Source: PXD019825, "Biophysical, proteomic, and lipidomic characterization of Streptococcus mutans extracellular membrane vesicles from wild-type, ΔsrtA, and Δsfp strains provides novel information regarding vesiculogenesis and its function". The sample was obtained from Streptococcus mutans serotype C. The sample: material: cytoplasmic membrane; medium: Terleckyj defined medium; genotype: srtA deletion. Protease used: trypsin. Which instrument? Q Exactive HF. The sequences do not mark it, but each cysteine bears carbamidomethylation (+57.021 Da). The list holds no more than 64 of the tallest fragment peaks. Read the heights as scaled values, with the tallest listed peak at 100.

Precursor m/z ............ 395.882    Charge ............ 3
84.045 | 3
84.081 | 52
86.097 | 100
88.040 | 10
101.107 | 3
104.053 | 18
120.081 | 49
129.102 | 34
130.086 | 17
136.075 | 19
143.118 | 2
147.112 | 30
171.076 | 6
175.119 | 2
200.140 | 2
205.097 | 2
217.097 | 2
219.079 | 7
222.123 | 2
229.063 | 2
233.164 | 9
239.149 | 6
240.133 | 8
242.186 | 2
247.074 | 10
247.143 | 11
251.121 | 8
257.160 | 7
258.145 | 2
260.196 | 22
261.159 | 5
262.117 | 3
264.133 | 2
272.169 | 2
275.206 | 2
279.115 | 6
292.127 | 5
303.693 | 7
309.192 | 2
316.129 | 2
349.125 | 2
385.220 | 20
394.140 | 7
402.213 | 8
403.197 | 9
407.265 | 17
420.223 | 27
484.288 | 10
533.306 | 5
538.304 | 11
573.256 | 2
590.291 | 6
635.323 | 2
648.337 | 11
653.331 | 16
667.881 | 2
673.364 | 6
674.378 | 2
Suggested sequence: KQYLDMFLK (very strong, 99%)
Modifications: none
Calculated monoisotopic mass: 1184.6264 Da
Explained intensity: 85%
Bond coverage: 7 of 8
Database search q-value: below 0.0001
Protein: Thiamine pyrophosphate-dependent dehydrogenase E1 component subunit alpha (IGS65_008290, A0AAX1K1M4)
Organism: Streptococcus mutans
Observed mass: 1184.624 Da
Order not fixed by the main ion series: K1-Q2
Ions assigned:
ion	m/z
Q-NH3 immonium	84.045
K-NH3 immonium	84.081
L/I immonium	86.097
D immonium	88.040
a(1)	101.107
M immonium	104.053
b(2)-H2O 2+	120.081
y(1)-H2O	129.102
y(1)-NH3	130.086
Y immonium	136.075
y(1)	147.112
internal DM-CO	219.079
internal FL-CO	233.164
b(2)-H2O	239.149
b(2)-NH3	240.133
y(2)-H2O	242.186
internal DM	247.074
internal MF-CO	251.121
b(2)	257.160
y(2)	260.196
internal FL	261.159
internal QY-CO	264.133
internal MF	279.115
internal QY	292.127
internal DMF	394.140
b(3)-H2O	402.213
b(3)-NH3	403.197
y(3)	407.265
b(3)	420.223
b(4)	533.306
y(4)	538.304
y(5)-H2O	635.323
b(5)	648.337
y(5)	653.331